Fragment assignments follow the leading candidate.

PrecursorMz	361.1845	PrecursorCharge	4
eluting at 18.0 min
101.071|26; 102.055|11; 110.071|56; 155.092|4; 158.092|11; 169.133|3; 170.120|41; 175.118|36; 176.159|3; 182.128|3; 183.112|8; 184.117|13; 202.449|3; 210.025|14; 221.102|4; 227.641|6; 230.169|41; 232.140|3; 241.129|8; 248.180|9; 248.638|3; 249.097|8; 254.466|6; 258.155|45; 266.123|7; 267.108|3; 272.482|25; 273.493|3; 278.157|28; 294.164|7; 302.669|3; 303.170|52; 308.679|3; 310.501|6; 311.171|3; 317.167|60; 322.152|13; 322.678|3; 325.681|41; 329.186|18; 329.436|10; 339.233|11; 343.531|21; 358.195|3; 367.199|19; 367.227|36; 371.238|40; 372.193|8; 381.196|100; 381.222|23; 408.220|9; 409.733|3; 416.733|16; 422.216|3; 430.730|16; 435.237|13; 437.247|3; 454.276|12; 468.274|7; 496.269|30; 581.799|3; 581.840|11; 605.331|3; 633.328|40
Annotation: 175.12 [y1 +R] | 322.15 [y2 +M(+15.99)] | 435.24 [y3 +L] | 367.23 [b1 +(+229.16)-H] | 184.12 [b1 2+] | 496.27 [b2 +E] | 248.64 [b2 2+] | 633.33 [b3 +H] | 317.17 [b3 2+] | 381.20 [b4 2+ +Q] | 254.47 [b4 3+] | 430.73 [b5 2+ +V] | 158.09 [y1-NH3] | 258.16 [y2-CH4SO] | 371.24 [y3-CH4SO] | 372.19 [b4-H2O 2+] | 422.22 [b5-NH3 2+] | 339.23 [a1] | 468.27 [a2] | 605.33 [a3] | 249.10 [internal-EH-H2O] | 266.12 [internal-HQ] | 267.11 [internal-EH] | 101.07 [imm. Q] | 102.06 [imm. E] | 110.07 [imm. H] | 230.17 [tag ion]
Possible peptides: {"(+229.16)-HEHQVM(+15.99)LM(+15.99)R": "99%"}
Chemical formula: C57[13C]4H101N18[15N]O17S2
Theoretical neutral mass: 1440.7169 Da
Explained intensity: 60%
Backbone bonds with an ion: 8 of 8
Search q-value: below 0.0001
From protein: Non-POU domain-containing octamer-binding protein (Nono, Q99K48)
Taxon: Mus musculus
Measured neutral mass: 1440.709 Da

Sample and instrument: The biological material was derived from Mus musculus. Experimental condition: material: CD4+ T cell blasts; extract: streptavidin affinity purification; mixed: p110δ-AviTag vs control pull-down, unstimulated vs TCR-stimulated. The protein sample was treated with trypsin for digestion. Instrument = Q Exactive Plus; fragmentation = HCD.